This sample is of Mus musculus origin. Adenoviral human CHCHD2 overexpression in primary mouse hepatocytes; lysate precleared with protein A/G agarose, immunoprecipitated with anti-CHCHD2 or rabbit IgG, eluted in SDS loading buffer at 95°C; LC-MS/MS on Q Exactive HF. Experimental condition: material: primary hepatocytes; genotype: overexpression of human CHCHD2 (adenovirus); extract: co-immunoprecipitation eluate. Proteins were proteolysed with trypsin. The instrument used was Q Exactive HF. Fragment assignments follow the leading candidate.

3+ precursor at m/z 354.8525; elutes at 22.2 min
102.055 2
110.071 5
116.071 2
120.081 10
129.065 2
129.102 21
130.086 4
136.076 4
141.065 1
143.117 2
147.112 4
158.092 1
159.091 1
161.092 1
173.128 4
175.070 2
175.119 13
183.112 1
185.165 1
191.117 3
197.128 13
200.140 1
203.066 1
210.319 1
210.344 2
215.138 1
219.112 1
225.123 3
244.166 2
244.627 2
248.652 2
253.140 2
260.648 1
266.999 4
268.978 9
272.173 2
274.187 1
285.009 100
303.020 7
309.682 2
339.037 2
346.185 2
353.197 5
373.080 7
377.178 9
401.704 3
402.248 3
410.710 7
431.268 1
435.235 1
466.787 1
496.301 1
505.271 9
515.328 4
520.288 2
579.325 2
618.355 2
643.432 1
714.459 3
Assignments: 175.119 = y1, 377.178 = y3, 505.271 = y4, 253.140 = y4^2, 618.355 = y5, 309.682 = y5^2, 353.197 = y6^2, 410.710 = y7^2, 158.092 = y1-NH3, 244.627 = y4-NH3^2, 401.704 = y7-H2O^2, 225.123 = b2-H2O, 102.055 = a1, 215.138 = a2
Suggested sequence: ELDSLKSDR, 99%
PTMs: none; Molecular formula: C43H75N13O18; Monoisotopic mass: 1061.5353 Da; Mass error: +0.3 ppm; Share of listed intensity explained: 19%; Protein's organism: Mus musculus